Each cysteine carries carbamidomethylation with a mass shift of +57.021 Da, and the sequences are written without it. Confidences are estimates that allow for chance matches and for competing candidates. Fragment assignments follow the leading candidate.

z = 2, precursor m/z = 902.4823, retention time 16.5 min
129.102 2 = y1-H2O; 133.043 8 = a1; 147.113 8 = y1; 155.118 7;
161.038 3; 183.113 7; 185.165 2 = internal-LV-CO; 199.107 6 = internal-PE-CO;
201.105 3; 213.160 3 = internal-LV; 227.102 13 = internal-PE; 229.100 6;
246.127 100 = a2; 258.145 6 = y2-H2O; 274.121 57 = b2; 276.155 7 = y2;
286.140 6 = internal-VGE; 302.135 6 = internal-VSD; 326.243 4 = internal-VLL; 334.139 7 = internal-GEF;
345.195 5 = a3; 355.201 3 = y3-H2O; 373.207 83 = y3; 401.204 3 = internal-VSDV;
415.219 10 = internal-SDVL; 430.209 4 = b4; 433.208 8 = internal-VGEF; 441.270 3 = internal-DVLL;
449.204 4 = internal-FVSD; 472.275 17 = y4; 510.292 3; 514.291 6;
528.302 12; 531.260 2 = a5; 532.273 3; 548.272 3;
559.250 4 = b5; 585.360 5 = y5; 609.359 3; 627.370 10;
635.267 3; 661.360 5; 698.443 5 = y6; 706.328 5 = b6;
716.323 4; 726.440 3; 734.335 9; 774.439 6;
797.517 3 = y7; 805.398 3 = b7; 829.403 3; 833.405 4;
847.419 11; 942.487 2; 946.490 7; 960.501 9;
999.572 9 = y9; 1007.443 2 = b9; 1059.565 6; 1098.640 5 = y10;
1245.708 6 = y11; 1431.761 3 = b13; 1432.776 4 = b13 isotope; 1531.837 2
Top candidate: CLVGEFVSDVLLVPEK (0.99)
Molecular formula: C82H134N18O25S
Theoretical neutral mass: 1802.9488 Da
Explained intensity: 75%
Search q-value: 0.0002
Residues the ladder does not order: C1-L2, V3-G4, S8-D9

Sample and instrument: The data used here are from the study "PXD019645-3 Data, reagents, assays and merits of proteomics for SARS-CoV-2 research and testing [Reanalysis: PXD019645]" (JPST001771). Recorded for this sample: material: cells. Proteins were subjected to digestion with trypsin. Acquisition instrument: Orbitrap Fusion Lumos.